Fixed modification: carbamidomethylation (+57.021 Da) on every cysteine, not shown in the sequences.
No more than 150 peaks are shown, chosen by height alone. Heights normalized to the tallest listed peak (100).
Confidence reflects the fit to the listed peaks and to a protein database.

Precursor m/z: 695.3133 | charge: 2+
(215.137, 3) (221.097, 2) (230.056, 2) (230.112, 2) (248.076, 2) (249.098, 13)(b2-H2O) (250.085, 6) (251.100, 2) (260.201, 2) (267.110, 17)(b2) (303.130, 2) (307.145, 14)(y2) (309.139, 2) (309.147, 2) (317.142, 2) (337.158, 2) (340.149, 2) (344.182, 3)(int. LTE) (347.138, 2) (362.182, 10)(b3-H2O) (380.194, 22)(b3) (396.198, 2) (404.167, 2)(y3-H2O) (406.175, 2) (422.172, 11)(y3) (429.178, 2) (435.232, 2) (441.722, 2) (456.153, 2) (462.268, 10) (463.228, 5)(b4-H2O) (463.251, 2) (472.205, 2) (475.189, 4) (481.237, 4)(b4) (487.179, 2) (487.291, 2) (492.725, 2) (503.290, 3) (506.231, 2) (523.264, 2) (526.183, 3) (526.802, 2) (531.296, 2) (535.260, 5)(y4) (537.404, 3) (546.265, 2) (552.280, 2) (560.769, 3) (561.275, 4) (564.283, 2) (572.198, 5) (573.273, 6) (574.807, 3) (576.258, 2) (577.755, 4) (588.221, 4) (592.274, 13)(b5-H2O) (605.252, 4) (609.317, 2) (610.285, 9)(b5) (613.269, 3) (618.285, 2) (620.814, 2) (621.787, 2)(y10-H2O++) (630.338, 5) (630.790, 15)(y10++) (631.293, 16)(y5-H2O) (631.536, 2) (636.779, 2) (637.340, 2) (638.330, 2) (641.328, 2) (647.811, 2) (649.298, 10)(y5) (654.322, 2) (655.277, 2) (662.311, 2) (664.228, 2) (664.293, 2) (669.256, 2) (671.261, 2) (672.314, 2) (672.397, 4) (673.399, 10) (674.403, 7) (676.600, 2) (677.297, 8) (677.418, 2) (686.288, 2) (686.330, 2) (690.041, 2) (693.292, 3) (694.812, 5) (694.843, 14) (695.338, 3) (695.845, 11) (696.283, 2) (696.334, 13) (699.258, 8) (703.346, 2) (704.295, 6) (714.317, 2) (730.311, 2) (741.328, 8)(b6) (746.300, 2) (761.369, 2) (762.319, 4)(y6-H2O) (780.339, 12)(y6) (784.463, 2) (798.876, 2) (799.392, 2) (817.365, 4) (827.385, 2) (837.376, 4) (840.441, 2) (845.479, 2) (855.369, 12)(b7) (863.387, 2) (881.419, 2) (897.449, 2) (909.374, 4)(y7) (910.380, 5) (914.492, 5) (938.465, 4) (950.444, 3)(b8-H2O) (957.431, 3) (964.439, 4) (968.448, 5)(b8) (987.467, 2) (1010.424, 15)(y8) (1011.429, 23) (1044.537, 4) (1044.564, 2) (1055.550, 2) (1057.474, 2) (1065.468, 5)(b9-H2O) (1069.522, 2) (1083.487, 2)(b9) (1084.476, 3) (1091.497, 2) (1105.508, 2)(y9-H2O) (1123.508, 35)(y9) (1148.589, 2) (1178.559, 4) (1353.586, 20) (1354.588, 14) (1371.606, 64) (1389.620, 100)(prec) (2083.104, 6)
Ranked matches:
* EHLTEMNIDCK | 0.99
Modifications: only the fixed ones
Chemical formula: C56H92N16O21S2
Monoisotopic mass: 1388.6064 Da
Precursor mass error: +4.0 ppm
Matched intensity: 44%
From protein: Glucose-methanol-choline oxidoreductase N-terminal domain-containing protein (EDS130_LOCUS34014, A0A815IDC1)
Protein positions: 293-303
Measured neutral mass: 1388.612 Da
Order taken from the database: C10-K11

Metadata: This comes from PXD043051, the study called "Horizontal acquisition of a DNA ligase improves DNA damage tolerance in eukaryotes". The sample was obtained from Adineta vaga. For digestion, trypsin was used. Mass spectrometer: timsTOF Pro.